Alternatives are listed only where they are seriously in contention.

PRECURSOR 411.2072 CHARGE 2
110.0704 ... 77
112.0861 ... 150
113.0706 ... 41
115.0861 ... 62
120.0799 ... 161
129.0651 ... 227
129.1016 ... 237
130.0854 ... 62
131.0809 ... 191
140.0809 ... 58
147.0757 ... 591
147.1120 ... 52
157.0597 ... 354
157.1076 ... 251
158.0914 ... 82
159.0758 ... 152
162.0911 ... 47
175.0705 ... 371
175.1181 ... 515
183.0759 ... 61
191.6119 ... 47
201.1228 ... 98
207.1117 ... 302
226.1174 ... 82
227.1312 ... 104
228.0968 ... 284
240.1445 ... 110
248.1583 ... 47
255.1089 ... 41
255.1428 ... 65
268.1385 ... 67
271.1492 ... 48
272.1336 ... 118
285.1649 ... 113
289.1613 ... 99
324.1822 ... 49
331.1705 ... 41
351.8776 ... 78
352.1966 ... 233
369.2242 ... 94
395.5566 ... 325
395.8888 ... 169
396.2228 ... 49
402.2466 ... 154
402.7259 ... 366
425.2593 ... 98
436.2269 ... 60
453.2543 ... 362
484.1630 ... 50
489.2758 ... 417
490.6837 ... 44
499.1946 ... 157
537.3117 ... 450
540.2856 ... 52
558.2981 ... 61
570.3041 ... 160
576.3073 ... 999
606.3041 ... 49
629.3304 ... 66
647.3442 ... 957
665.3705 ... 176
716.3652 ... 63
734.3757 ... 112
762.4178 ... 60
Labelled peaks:
175.1181 y1
289.1613 y2
402.2466 y3
489.2758 y4
576.3073 y5
647.3442 y6
734.3757 y7
175.0705 b2
157.1076 y1-18
158.0914 y1-17
271.1492 y2-18
272.1336 y2-17
558.2981 y5-18
629.3304 y6-18
716.3652 y7-18
157.0597 b2-18
228.0968 b3-18
147.0757 a2
131.0809 SA-28 internal
159.0758 SA internal
201.1228 SL internal
112.0861 imm(R-17)
Suggested sequence: SSASSLNR
Match confidence: 0.99
Modifications: none; Chemical formula: C31H56N12O14; Calculated monoisotopic mass: 820.4039 Da; Mass error: -4.9 ppm; Matched intensity: 54%; Bond coverage: 7 of 7; Source protein: Eukaryotic translation initiation factor 4 gamma 3 (EIF4G3, O43432); Position in protein: 1093-1100; Observed mass: 820.400 Da
Another precursor seems to contribute: RQPAPPR (2+), giving b2 285.1649, y3 369.2242, b4 453.2543, y5 537.3117, y6 665.3705

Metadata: Sampled organism(s): Homo sapiens. Sample conditions: strain: A549; material: cell lysate immunoprecipitate; extract: anti-FLAG immunoprecipitation. enzyme=trypsin. MS instrument: Orbitrap Exploris 480 | fragmentation: HCD.